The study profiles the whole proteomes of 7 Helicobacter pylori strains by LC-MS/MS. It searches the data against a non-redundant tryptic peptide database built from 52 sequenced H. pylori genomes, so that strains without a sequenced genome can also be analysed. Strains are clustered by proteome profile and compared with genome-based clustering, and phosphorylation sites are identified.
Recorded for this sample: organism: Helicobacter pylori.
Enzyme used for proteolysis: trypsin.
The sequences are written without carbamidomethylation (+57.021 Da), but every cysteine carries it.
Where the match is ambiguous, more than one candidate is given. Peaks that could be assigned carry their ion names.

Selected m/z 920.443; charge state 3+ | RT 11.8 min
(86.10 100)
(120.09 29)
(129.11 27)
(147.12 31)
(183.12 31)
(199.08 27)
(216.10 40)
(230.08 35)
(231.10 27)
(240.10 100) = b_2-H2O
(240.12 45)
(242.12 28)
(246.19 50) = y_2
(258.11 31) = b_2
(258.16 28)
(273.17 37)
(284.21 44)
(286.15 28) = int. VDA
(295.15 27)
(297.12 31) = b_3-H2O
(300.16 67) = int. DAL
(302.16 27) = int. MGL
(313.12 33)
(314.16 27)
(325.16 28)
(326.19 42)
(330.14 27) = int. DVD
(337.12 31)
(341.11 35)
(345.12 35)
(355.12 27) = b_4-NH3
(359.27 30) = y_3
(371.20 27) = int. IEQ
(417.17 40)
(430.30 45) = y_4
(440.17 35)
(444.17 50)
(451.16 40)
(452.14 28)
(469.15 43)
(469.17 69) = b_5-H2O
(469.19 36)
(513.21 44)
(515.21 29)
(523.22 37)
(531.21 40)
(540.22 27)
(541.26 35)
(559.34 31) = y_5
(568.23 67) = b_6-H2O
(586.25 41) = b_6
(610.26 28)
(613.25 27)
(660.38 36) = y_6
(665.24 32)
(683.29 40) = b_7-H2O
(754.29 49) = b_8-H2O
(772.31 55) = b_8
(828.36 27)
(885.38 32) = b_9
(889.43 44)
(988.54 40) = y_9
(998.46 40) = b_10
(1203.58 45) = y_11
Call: EQGGDVDALIEQMGLSQVNDTEAIVK
Confidence: fairly high, 90%
Chemical formula: C115H191N31O45S
Bond coverage: 12 of 25
Source protein: Aspartyl/glutamyl-tRNA(Asn/Gln) amidotransferase subunit B (gatB, O25372)
Neutral mass: 2758.307 Da
Residues the ladder does not order: E1-Q2, G3-V6, D7-A8, E11-L15, S16-Q17, V18-D20, V25-K26